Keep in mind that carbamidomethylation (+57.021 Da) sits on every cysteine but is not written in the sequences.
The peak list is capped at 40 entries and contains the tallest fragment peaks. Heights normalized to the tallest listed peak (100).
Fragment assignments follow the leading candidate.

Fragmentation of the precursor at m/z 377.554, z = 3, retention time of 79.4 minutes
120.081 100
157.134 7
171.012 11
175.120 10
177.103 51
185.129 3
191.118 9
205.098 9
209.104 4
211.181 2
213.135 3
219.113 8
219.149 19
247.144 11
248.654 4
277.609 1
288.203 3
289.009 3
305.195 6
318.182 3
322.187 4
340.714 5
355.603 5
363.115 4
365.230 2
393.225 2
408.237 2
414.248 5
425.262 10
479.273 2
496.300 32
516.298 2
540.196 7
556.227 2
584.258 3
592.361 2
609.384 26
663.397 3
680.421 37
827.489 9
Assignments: 120.081 is immonium F, 177.103 is a2, 680.421 is y6, 496.300 is y4, 609.384 is y5, 219.149 is int(FV-CO), 247.144 is int(FV), 425.262 is y3, 175.120 is y1, 191.118 is int(FA-CO), 205.098 is b2, 827.489 is y7, 219.113 is int(FA), 157.134 is int(AI-CO), 305.195 is y5(2+), 340.714 is y6(2+), 414.248 is y7(2+), 248.654 is y4(2+), 322.187 is int(IAH), 209.104 is int(AH), 318.182 is int(VFA), 213.135 is y3(2+), 288.203 is y2, 185.129 is int(AI), 663.397 is y6-NH3, 408.237 is y3-NH3, 592.361 is y5-NH3, 393.225 is int(AIAH), 479.273 is y4-NH3
Putative IDs: {"GFVFAIAHIR": "99%"}
PTMs: none
Calculated monoisotopic mass: 1129.6396 Da
Matched intensity: 90%
Backbone bonds with an ion: 8 of 9
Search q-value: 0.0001
Precursor neutral mass: 1129.640 Da
Order not shown by the fragments: G1-F2

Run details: Sample: Chlamydomonas reinhardtii. Cleavage enzyme: trypsin. The peptides were measured on Orbitrap Exploris 480.